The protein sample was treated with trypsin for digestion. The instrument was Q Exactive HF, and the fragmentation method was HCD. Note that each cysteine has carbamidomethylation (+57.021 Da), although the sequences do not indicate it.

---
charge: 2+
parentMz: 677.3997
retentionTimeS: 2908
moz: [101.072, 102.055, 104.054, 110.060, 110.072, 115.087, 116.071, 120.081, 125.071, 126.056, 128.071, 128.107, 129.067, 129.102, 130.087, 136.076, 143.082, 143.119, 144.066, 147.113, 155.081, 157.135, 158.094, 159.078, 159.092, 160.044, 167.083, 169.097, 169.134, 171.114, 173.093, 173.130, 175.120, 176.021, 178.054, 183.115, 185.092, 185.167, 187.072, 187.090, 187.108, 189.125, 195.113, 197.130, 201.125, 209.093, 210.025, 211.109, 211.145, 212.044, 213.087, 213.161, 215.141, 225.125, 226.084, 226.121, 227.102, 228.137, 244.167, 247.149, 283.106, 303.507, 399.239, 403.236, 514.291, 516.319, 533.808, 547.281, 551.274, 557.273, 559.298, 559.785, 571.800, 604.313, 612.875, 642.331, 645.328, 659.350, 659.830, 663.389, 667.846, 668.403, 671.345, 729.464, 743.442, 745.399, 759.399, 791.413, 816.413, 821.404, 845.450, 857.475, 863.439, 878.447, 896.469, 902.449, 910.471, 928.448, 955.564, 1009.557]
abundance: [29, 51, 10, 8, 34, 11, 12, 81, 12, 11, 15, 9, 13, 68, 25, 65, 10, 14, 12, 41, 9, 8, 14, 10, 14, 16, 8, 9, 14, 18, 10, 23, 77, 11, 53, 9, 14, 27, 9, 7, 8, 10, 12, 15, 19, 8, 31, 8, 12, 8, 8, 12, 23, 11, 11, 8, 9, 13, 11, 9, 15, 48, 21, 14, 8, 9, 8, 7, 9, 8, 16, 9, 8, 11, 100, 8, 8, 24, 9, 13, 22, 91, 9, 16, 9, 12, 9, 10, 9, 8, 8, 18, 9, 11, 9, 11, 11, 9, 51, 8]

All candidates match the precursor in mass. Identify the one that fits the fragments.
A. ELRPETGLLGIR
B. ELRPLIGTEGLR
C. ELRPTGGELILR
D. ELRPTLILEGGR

Selected: A, ELRPETGLLGIR.

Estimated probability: 95%
Annotated peaks: 612.88: y(11)++ | 668.40: prec-H2O++ | 175.12: y(1) | 955.56: y(9) | 102.06: a(1) | 215.14: a(2) | 399.24: b(3) | 729.46: y(7) | 158.09: y(1)-NH3 | 225.13: b(2)-H2O | 896.47: b(8) | 1009.56: b(9) | 533.81: b(10)++